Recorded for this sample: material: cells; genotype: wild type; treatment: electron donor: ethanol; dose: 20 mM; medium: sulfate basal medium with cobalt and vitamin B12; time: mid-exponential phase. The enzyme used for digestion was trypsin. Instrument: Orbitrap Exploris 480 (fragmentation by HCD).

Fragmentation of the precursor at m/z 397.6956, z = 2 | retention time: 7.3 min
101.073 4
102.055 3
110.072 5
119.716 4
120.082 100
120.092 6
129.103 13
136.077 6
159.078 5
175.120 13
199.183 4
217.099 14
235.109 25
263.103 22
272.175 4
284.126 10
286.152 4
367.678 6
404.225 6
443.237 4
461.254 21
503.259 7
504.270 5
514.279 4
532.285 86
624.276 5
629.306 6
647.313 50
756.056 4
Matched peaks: 175.120 (y1+ +R) | 404.225 (y3+ +TQ) | 461.254 (y4+ +G) | 532.285 (y5+ +A) | 647.313 (y6+ +D) | 263.103 (b2+ +FD) | 286.152 (y2-NH3+) | 443.237 (y4-H2O+) | 514.279 (y5-H2O+) | 629.306 (y6-H2O+) | 235.109 (a2+) | 159.078 (internal GT) | 101.073 (imm(Q)) | 120.082 (imm(F))
Proposed sequence: FDAGTQR
Confidence in the match: 99%
PTMs: none | Formula: C33H51N11O12 | Theoretical neutral mass: 793.3719 Da | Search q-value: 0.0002 | From protein: Transcription-repair-coupling factor (mfd, A0A4P6HK71) | Order taken from the database: T5-Q6